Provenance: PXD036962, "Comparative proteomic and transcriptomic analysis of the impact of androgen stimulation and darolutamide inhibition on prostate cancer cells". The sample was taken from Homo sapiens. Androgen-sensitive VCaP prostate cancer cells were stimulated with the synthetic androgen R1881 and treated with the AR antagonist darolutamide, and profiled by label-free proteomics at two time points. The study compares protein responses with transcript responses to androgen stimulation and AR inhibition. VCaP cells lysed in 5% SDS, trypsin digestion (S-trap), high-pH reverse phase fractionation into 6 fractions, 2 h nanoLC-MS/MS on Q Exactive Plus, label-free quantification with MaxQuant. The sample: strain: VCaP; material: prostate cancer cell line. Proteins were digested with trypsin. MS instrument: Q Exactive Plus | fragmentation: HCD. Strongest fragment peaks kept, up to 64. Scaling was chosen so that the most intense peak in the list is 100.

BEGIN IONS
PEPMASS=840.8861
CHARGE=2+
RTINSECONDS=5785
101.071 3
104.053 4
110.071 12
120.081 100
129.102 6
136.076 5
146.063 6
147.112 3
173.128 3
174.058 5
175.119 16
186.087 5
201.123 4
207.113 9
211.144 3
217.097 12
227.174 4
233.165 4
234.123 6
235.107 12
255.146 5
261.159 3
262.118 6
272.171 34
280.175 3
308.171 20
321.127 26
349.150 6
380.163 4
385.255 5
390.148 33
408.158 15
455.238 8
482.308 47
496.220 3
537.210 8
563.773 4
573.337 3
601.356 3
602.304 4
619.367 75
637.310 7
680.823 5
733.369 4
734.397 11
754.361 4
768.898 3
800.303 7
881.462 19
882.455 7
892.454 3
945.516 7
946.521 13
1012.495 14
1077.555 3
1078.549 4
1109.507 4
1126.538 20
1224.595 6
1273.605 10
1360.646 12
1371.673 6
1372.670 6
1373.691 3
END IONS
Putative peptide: (+42.01)-MFSFNMFDHPIPR, 99%
Modifications: acetylation on the N-terminus; Theoretical neutral mass: 1679.7589 Da; Matched intensity: 80%; Backbone bonds with an ion: 12 of 12; Protein's organism: Homo sapiens; Neutral mass: 1679.758 Da
Fragment ions: 104.053 -> M immonium; 110.071 -> H immonium; 120.081 -> F immonium; 146.063 -> a1; 174.058 -> b1; 175.119 -> y1; 207.113 -> internal FS-CO; 211.144 -> internal PI; 217.097 -> internal FS-H2O; 234.123 -> internal FN-CO; 235.107 -> internal FS; 255.146 -> y2-NH3; 262.118 -> internal FN; 272.171 -> y2; 321.127 -> b2; 349.150 -> internal SFN; 380.163 -> a3; 385.255 -> y3; 390.148 -> b3-H2O; 408.158 -> b3; 482.308 -> y4; 496.220 -> internal FSFN; 537.210 -> b4-H2O; 563.773 -> y9^2+; 619.367 -> y5; 637.310 -> y10^2+; 680.823 -> y11^2+; 734.397 -> y6; 754.361 -> y12^2+; 800.303 -> b6; 881.462 -> y7; 1012.495 -> y8; 1109.507 -> y9-NH3; 1126.538 -> y9; 1273.605 -> y10; 1360.646 -> y11